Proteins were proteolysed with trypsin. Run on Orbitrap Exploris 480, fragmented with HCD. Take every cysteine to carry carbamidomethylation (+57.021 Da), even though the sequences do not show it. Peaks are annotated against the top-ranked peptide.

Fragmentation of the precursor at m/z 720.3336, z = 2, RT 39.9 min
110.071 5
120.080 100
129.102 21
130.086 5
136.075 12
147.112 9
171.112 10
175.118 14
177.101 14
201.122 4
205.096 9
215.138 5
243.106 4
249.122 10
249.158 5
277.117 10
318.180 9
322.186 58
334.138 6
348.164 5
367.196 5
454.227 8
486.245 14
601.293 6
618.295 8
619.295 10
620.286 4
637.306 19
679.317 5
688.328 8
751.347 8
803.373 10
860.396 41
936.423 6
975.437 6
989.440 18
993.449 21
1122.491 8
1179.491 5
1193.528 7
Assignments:
* 120.080 = F immonium
* 171.112 = b2
* 175.118 = y1
* 177.101 = int(GF-CO)
* 205.096 = int(GF)
* 243.106 = int(QN)
* 249.122 = int(FE-CO)
* 277.117 = int(FE)
* 318.180 = b3
* 322.186 = y2
* 334.138 = int(GFE)
* 619.295 = y4-H2O
* 620.286 = y4-NH3
* 637.306 = y4
* 751.347 = y5
* 936.423 = y7
* 993.449 = y8
* 1122.491 = y9
Top candidate: LGFEGGQNPW(diox)FR
Confidence in the match: 85%
Other contenders: something else (confidence 15%)
Mods: dioxidation on W10 | Formula: C66H90N18O19 | Theoretical neutral mass: 1438.6630 Da | Error: -7.2 ppm | Cleavages seen: 8 of 11 | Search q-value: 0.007 | Observed mass: 1438.653 Da | Order taken from the database: L1-G2, G6-Q7, P9-W10